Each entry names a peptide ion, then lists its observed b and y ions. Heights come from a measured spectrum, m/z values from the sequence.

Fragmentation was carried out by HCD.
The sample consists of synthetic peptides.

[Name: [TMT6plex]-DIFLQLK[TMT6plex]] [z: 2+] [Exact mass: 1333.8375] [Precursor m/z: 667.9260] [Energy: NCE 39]
Mass|I(rel) [%]|label
345.20|100|b1
376.28|53|y1
458.28|43|b2
489.36|32|y2
605.35|41|b3
617.42|24|y3
718.43|24|b4
730.50|17|y4
846.49|22|b5
877.57|15|y5
959.58|7|b6
990.65|8|y6

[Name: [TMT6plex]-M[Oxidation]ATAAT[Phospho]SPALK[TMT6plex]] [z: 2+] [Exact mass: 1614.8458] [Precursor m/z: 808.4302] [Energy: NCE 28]
Mass|I(rel) [%]|label
376.28|57|y1
377.21|21|b1
448.24|13|b2
489.36|11|y2
549.29|14|b3
560.40|5|y3
620.33|19|b4
657.45|60|y4
691.36|15|b5
744.48|100|y5
1168.62|5|y9
1239.65|6|y10
1240.58|7|b10

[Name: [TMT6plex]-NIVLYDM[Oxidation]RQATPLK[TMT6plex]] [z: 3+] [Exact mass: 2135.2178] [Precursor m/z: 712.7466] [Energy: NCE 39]
Mass|I(rel) [%]|label
293.71|11|y3++
344.21|80|b1
376.28|80|y1
457.30|74|b2
489.36|11|y2
521.83|17|y7++
556.37|86|b3
586.41|100|y3
595.35|31|y8++
625.84|3|b8++
669.45|60|b4
687.46|23|y4
758.50|14|y5
832.51|20|b5
886.56|11|y6
947.54|74|b6

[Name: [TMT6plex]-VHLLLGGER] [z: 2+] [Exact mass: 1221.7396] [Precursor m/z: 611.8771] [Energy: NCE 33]
Mass|I(rel) [%]|label
175.12|21|y1
329.24|27|b1
346.74|4|b4++
418.20|6|y4
447.76|6|y8++
460.30|3|b7++
466.30|10|b2
524.82|4|b8++
531.29|4|y5
579.38|100|b3
644.37|8|y6
692.47|9|b4
757.46|8|y7
805.55|5|b5
862.57|2|b6
894.52|26|y8
1048.64|7|b8

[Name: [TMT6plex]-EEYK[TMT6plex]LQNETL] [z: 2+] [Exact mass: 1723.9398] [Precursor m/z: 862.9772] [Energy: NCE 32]
Mass|I(rel) [%]|label
132.10|1|y1
233.15|4|y2
359.21|16|b1
476.24|1|y4
488.26|19|b2
561.33|17|b5++
604.29|1|y5
625.36|44|b6++
651.32|7|b3
682.38|41|b7++
746.91|100|b8++
797.43|61|b9++
1008.58|7|b4
1074.64|5|y7
1121.66|5|b5
1237.70|6|y8
1249.72|4|b6
1363.76|1|b7
1366.74|5|y9

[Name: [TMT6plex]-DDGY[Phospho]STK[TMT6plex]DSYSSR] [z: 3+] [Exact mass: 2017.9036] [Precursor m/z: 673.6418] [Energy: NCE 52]
Mass|I(rel) [%]|label
175.12|100|y1
262.15|31|y2
345.20|71|b1
349.18|19|y3
460.22|92|b2
512.25|14|y4
517.25|66|b3
599.28|92|y5
653.31|4|b7++
714.31|14|y6
760.28|13|b4
847.31|5|b5

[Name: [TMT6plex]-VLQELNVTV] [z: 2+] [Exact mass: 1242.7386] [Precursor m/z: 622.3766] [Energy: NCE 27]
Mass|I(rel) [%]|label
118.09|3|y1
219.13|79|y2
318.20|5|y3
329.24|2|b1
432.25|3|y4
442.32|8|b2
570.38|21|b3
699.42|68|b4
812.51|47|b5
926.55|100|b6
1025.62|60|b7